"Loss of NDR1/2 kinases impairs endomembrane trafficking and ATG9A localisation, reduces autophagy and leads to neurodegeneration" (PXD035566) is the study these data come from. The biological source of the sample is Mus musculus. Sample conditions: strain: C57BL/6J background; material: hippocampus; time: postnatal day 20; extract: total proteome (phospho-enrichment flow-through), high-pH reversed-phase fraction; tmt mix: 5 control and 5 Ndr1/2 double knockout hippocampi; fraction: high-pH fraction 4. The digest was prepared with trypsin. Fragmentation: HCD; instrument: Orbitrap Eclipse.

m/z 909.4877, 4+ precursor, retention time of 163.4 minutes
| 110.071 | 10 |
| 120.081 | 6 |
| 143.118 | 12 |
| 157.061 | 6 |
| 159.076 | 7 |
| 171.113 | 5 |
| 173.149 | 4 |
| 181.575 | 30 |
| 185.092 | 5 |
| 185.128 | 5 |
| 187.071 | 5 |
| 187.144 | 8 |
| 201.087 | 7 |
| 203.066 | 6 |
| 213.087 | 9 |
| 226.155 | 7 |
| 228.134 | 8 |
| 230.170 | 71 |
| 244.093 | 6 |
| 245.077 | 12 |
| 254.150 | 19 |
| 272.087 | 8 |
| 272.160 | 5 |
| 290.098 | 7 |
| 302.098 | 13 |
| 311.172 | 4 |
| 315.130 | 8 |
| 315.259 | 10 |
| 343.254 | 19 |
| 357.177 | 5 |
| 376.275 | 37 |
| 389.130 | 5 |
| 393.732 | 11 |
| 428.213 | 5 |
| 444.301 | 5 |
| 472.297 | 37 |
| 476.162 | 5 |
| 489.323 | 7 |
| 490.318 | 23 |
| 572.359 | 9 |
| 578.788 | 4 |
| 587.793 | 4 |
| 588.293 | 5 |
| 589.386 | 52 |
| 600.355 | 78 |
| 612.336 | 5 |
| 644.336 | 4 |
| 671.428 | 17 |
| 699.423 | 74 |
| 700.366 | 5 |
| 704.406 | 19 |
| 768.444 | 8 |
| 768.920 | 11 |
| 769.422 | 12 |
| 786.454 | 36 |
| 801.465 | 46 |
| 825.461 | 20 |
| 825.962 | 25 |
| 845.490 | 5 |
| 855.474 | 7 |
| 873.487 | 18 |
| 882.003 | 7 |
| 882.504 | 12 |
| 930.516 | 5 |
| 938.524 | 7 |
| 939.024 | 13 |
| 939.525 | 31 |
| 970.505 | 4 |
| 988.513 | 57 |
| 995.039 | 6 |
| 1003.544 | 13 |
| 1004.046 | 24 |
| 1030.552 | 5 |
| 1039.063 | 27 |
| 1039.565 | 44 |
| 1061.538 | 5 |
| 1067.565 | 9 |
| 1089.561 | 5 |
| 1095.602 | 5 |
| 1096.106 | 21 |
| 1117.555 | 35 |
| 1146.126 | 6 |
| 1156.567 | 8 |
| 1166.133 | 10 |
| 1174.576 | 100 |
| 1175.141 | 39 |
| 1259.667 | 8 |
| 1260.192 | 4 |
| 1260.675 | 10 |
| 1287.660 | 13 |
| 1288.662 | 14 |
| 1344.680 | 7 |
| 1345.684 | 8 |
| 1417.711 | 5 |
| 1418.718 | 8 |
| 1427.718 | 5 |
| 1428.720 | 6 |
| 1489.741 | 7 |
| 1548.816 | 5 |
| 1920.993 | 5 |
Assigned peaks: y1 +K(tmt) (376.275) | y2 +N (490.318) | y3 +V (589.386) | y4 +D (704.406) | y5 +P (801.465) | y6 +H (938.524) | y7 +E (1067.565) | y8++ +R (612.336) | y11++ +EAL (768.920) | y12++ +L (825.461) | y13++ +L (882.003) | y14++ +N (939.024) | y15++ +E (1003.544) | y16++ +A (1039.063) | y17++ +L (1095.602) | y18++ +T (1146.126) | b1 +(tmt)-L (343.254) | b2 +E (472.297) | b3 +Q (600.355) | b4 +V (699.423) | b5 +S (786.454) | b6 +S (873.487) | b7 +D (988.513) | b8 +E (1117.555) | b9 +G (1174.576) | b10 +I (1287.660) | b11 +G (1344.680) | y14-NH3++ (930.516) | y15-NH3++ (995.039) | y16-NH3++ (1030.552) | y19-NH3++ (1166.133) | b5-H2O (768.444) | b5-NH3 (769.422) | b6-H2O (855.474) | b7-H2O (970.505) | b9-H2O (1156.567) | b12-H2O (1427.718) | a1 (315.259) | a2 (444.301) | a3 (572.359) | a4 (671.428) | a6 (845.490) | a8 (1089.561) | a10 (1259.667) | int. GI-CO (143.118) | int. GT (159.076) | int. GI (171.113) | int. PD-CO (185.092) | int. LA (185.128) | int. EG (187.071) | int. AE (201.087) | int. SD (203.066) | int. PD (213.087) | int. QV (228.134) | int. EN (244.093) | int. DE (245.077) | int. IGT-H2O (254.150) | int. SSD-H2O (272.087) | int. IGT (272.160) | int. SSD (290.098) | int. DEG (302.098) | int. AEN (315.130) | int. EQV (357.177) | int. SDEG (389.130) | int. LAEN (428.213) | immonium H (110.071) | whole tag (230.170) | y12++ 13C (825.962) | y13++ 13C (882.504) | y15++ 13C (1004.046) | y16++ 13C (1039.565) | a10 13C (1260.675) | b10 13C (1288.662) | b11 13C (1345.684) | b12-H2O 13C (1428.720)
Peptide call: (tmt)-LEQVSSDEGIGTLAENLLEALREHPDVNK(tmt)
Chance of being right: 99%
Mods: a TMT 6/10/11-plex tag on the N-terminus and a TMT 6/10/11-plex tag on K29
Formula: C151[13C]8H262N40[15N]2O54
Calculated monoisotopic mass: 3633.9256 Da
Intensity explained: 84%
Backbone bonds with an ion: 26 of 28
Source protein: E3 ubiquitin-protein ligase UBR4 (Ubr4, A2AN08)
Neutral mass: 3633.922 Da
Order taken from the database: E19-L21